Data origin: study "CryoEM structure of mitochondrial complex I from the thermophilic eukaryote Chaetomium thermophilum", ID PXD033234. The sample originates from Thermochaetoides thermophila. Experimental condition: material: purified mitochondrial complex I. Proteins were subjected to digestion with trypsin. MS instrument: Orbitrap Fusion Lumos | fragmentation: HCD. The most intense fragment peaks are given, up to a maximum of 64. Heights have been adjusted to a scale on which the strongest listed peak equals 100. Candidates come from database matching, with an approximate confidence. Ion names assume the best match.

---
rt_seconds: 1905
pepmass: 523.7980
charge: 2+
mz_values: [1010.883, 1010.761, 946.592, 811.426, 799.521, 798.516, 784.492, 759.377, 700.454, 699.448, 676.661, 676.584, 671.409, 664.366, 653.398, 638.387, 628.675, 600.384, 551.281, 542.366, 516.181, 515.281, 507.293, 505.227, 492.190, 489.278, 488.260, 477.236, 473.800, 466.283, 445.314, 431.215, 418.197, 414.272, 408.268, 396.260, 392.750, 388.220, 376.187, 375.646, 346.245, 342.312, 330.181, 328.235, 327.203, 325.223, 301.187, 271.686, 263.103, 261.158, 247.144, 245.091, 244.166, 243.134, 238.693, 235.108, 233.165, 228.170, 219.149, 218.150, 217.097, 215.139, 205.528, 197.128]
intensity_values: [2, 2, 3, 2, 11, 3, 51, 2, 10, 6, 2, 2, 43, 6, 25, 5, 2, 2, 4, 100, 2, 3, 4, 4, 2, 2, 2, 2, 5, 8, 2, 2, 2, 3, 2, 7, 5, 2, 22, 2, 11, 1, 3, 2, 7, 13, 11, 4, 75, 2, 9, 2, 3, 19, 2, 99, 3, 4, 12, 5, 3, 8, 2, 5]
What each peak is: 218.150 y2 +AK; 346.245 y3 +K; 445.314 y4 +V; 542.366 y5 +P; 271.686 y5^2; 671.409 y6 +E; 784.492 y7 +L; 392.750 y7^2; 466.283 y8^2 +F; 263.103 b2 +DF; 376.187 b3 +L; 505.227 b4 +E; 328.235 y3-H2O; 653.398 y6-H2O; 327.203 y6-H2O^2; 245.091 b2-H2O; 235.108 a2; 477.236 a4; 515.281 p-NH3^2; 197.128 int(PV); 215.139 int(LE-CO); 228.170 int(VK); 233.165 int(FL-CO); 243.134 int(LE); 261.158 int(FL); 325.223 int(PVK); 396.260 int(PVKA)
Possible identities:
1. DFLEPVKAK: 0.99
Mods: none; Monoisotopic mass: 1045.5808 Da; Intensity explained: 79%; Cleavages seen: 7 of 8; Taxon: Chaetomium thermophilum; Residues the ladder does not order: A8-K9